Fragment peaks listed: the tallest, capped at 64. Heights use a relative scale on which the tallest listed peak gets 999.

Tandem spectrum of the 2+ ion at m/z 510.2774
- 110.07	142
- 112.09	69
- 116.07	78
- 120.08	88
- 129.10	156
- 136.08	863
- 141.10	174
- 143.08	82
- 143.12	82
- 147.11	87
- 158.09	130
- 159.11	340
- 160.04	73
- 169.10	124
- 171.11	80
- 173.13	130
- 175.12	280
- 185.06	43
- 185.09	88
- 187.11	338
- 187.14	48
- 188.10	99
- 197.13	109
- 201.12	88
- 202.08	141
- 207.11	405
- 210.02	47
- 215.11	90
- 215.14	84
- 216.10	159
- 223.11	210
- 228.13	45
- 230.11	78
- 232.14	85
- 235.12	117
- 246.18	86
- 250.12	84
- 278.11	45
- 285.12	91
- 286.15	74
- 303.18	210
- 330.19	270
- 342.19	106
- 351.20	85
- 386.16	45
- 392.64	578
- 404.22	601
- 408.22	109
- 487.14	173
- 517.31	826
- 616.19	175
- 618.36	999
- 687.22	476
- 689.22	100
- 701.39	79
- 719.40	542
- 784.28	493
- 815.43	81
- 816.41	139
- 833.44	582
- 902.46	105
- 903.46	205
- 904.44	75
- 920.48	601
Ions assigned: 175.12 (y1 +R), 232.14 (y2 +G), 303.18 (y3 +A), 404.22 (y4 +T), 517.31 (y5 +L), 618.36 (y6 +T), 719.40 (y7 +T), 833.44 (y8 +N), 920.48 (y9 +S), 187.11 (b2 +VS), 158.09 (y1-NH3), 215.11 (y2-NH3), 286.15 (y3-NH3), 701.39 (y7-H2O), 351.20 (y7-H2O++), 815.43 (y8-H2O), 816.41 (y8-NH3), 408.22 (y8-H2O++), 902.46 (y9-H2O), 903.46 (y9-NH3), 169.10 (b2-H2O), 159.11 (a2), 187.14 (int TL-CO), 188.10 (int NT-CO), 197.13 (int TL-H2O), 202.08 (int SN), 215.14 (int TL), 216.10 (int NT), 230.11 (int TAG), 112.09 (imm(R-NH3))
Rank 1: VSNTTLTAGR (firm)
Mods: none
Chemical formula: C41H74N14O16
Mass error: -0.5 ppm
Matched intensity: 56%
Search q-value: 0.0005
Measured neutral mass: 1018.540 Da
Residues whose order the peaks leave open: none

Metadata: The proteins were cleaved with trypsin. Analysis was carried out on Q Exactive.